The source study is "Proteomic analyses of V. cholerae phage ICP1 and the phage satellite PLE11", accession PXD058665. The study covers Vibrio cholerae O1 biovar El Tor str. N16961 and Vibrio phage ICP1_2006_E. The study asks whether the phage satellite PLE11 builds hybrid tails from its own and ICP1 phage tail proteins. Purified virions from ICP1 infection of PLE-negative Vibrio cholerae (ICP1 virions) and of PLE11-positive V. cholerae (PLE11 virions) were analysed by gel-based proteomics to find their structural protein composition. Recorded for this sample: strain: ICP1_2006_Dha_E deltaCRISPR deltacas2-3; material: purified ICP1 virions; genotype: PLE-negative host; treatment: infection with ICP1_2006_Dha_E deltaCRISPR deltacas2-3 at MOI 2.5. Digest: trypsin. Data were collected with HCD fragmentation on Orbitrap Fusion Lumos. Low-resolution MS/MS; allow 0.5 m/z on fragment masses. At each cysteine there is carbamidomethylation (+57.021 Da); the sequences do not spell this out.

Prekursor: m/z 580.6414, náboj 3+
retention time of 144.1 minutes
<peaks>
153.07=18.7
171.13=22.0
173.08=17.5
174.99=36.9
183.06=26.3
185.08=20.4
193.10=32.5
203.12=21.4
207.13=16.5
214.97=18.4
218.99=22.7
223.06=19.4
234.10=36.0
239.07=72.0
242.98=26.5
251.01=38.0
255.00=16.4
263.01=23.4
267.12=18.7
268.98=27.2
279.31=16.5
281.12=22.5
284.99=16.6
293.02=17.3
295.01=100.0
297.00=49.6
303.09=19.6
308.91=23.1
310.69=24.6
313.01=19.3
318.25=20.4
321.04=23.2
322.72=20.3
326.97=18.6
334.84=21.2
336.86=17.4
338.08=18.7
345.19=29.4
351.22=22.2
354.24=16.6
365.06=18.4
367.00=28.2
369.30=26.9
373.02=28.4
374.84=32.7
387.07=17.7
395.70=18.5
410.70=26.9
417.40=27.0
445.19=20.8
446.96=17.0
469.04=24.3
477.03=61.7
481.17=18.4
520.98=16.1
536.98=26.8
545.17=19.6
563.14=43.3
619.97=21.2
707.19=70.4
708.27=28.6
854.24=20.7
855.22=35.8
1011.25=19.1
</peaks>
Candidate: NFLELLGVFSE[+14.0157]SNTR (prob. 35%); or anything else (prob. 65%)
Ion assignments: 174.99 y1; 234.10 a2; 239.07 y4 2+; 310.69 y5 2+; 354.24 y6 2+; 373.02 y3-NH3; 374.84 b3; 477.03 y4; 619.97 y5; 707.19 y6; 708.27 y6 isotope; 854.24 y7